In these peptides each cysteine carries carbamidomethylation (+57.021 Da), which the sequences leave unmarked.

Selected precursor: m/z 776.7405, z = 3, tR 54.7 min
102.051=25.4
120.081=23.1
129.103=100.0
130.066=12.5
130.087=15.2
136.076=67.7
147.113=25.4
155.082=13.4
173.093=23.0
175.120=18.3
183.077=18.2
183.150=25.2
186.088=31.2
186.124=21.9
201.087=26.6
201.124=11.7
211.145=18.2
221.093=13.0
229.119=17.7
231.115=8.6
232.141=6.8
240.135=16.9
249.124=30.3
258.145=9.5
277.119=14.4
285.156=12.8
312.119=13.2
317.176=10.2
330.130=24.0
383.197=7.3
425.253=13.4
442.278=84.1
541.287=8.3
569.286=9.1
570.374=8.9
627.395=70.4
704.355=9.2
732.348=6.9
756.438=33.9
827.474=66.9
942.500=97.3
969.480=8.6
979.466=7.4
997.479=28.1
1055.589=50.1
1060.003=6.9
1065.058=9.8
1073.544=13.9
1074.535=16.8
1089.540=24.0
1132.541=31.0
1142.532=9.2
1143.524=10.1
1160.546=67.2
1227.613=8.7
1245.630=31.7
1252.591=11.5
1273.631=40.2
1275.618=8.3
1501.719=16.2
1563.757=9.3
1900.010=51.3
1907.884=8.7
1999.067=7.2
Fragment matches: 136.076 = imm(Y); 173.093 = a2; 175.120 = y1; 183.077 = b2-H2O; 183.150 = int(PL-CO); 186.124 = int(GK); 201.087 = b2; 201.124 = int(EV-CO); 211.145 = int(PL); 229.119 = int(EV); 232.141 = y2; 312.119 = b3-H2O; 330.130 = b3; 425.253 = y4-NH3; 442.278 = y4; 569.286 = int(PREW); 570.374 = y5; 627.395 = y6; 732.348 = int(PREWY); 756.438 = y7; 827.474 = y8; 942.500 = y9; 969.480 = a8; 979.466 = b8-H2O; 997.479 = b8; 1055.589 = y10; 1132.541 = a9; 1142.532 = b9-H2O; 1143.524 = b9-NH3; 1160.546 = b9; 1245.630 = a10; 1273.631 = b10; 1900.010 = y16; 1999.067 = y17
Best candidate: EAEVPREWYIIDAEGKPLGR (prob. 0.99)
Modifications: none; Formula: C105H162N28O32; Explained intensity: 66%; Cleavages seen: 14 of 19; Protein: Large ribosomal subunit protein uL13 (rplM, A0A0B7GQB7)

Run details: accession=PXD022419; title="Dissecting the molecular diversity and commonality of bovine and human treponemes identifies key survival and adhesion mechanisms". Experimental condition: material: cell pellet. Peptides were produced with trypsin as the protease. Mass spectrometer used: Q Exactive.